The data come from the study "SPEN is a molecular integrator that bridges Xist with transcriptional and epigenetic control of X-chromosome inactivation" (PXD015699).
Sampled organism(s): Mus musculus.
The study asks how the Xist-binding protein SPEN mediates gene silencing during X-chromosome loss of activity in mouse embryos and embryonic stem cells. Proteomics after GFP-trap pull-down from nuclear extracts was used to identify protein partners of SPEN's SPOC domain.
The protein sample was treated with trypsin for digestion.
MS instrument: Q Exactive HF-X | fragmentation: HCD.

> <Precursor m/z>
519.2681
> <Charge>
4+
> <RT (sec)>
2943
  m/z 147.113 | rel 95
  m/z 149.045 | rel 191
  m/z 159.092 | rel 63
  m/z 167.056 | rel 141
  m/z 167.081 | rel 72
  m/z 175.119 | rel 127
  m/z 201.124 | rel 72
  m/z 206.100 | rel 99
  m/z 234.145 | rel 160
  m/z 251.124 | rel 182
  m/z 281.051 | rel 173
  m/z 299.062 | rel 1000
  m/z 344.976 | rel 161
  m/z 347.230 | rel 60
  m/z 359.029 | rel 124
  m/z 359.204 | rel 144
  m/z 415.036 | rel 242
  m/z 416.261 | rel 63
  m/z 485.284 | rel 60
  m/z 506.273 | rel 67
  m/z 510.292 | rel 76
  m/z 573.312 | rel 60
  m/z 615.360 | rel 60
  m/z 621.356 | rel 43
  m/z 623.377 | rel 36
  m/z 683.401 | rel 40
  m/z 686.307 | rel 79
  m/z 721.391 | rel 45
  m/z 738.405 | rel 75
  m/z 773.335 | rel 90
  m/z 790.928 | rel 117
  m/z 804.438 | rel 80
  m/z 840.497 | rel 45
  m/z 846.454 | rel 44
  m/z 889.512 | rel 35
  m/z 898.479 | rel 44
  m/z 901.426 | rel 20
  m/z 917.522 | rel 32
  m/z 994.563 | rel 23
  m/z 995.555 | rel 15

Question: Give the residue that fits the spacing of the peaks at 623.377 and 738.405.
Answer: The distance between the peaks is 115.028, which fits the residue mass of aspartate (D), 115.027.

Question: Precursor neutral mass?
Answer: 2073.043 Da [(m/z − 1.00728) × 4].

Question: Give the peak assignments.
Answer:
147.113,y1
234.145,y2
347.230,y3
510.292,y4
623.377,y5
738.405,y6
994.563,y8
790.928,y13^2+
898.479,y15^2+
846.454,y14-NH3^2+
251.124,a2

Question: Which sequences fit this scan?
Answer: MFSQSELEKQKDIYLSK
Estimated confidence: very high, 99%

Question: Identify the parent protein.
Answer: S100P-binding protein (S100pbp, Q9D5K4), residues 292 to 308.